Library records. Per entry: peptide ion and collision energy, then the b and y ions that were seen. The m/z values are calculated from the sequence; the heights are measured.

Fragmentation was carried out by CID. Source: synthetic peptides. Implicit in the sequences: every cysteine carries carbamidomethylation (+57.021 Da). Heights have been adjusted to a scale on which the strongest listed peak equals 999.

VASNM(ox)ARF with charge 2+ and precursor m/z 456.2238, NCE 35
166.0863 107 (y1), 171.1128 346 (b2), 258.1448 67 (b3)
322.1874 107 (y2), 371.1711 799 (y6^2), 372.1878 40 (b4)
373.6843 519 (b7^2), 393.2245 200 (y3), 406.6896 213 (y7^2)
519.2231 40 (b5), 540.2599 107 (y4), 590.2603 53 (b6)
654.3028 120 (y5), 741.3348 999 (y6), 746.3614 80 (b7)
812.3719 133 (y7)

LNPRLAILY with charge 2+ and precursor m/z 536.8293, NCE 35
182.0812 312 (y1), 228.1343 125 (b2), 295.1652 265 (y2)
297.6897 47 (b5^2), 325.1870 47 (b3), 333.2083 31 (b6^2)
374.7394 16 (y6^2), 389.7503 156 (b7^2), 408.2493 94 (y3)
423.2658 172 (y7^2), 446.2924 999 (b8^2), 479.2864 47 (y4)
480.2873 94 (y8^2), 481.2881 468 (b4), 592.3705 31 (y5)
594.3722 16 (b5), 665.4093 250 (b6), 778.4934 359 (b7)
845.5244 375 (y7), 891.5775 421 (b8), 959.5673 31 (y8)

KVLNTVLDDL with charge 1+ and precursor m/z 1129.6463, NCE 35
455.2976 30 (b4), 475.2399 20 (y4), 556.3453 50 (b5)
574.3083 30 (y5), 655.4138 370 (b6), 675.3560 10 (y6)
768.4978 400 (b7), 789.3989 20 (y7), 883.5247 929 (b8)
902.4829 80 (y8), 998.5517 999 (b9), 1001.5513 90 (y9)

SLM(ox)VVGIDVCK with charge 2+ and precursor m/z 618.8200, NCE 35
201.1234 20 (b2), 307.1435 60 (y2), 346.1758 30 (y6^2)
348.1588 120 (b3), 406.2119 80 (y3), 447.2272 240 (b4)
518.7619 549 (y9^2), 521.2388 410 (y4), 546.2956 549 (b5)
575.3040 30 (y10^2), 603.3171 120 (b6), 634.3229 140 (y5)
691.3444 999 (y6), 716.4011 300 (b7), 790.4128 380 (y7)
831.4280 40 (b8), 889.4811 260 (y8), 930.4965 70 (b9)
1036.5166 140 (y9), 1090.5271 100 (b10)

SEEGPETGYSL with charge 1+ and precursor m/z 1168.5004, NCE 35
540.2664 81 (y5), 629.2413 101 (b6), 730.2890 222 (b7)
766.3618 373 (y7), 787.3104 161 (b8), 823.3832 484 (y8)
950.3738 999 (b9), 952.4258 424 (y9), 1037.4058 585 (b10)

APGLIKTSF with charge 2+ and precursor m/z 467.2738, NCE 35
166.0863 110 (y1), 169.0972 50 (b2), 226.1186 40 (b3)
253.1183 30 (y2), 339.2027 140 (b4), 354.1660 30 (y3)
383.2289 20 (y7^2), 384.7343 190 (b8^2), 431.7553 999 (y8^2)
452.2867 100 (b5), 482.2609 120 (y4), 580.3817 20 (b6)
595.3450 340 (y5), 681.4294 30 (b7), 708.4291 40 (y6)
765.4505 260 (y7), 768.4614 90 (b8)

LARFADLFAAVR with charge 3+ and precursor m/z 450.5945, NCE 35
171.1184 10 (b3^2), 173.1159 10 (y3^2), 175.1190 30 (y1)
185.1284 30 (b2), 208.6344 50 (y4^2), 274.1874 110 (y2)
280.1712 20 (b5^2), 282.1686 370 (y5^2), 337.6847 140 (b6^2)
338.7107 90 (y6^2), 341.2296 40 (b3), 345.2245 539 (y3)
394.2267 410 (b7^2), 396.2242 30 (y7^2), 416.2616 999 (y4)
431.7427 629 (y8^2), 467.7609 669 (b8^2), 488.2980 40 (b4)
503.2794 440 (b9^2), 505.2769 30 (y9^2), 538.7980 100 (b10^2)
559.3351 50 (b5), 563.3300 420 (y5), 583.3275 60 (y10^2)
588.3322 60 (b11^2), 618.8460 70 (y11^2), 674.3621 300 (b6)
676.4141 30 (y6), 787.4461 310 (b7), 934.5145 30 (b8)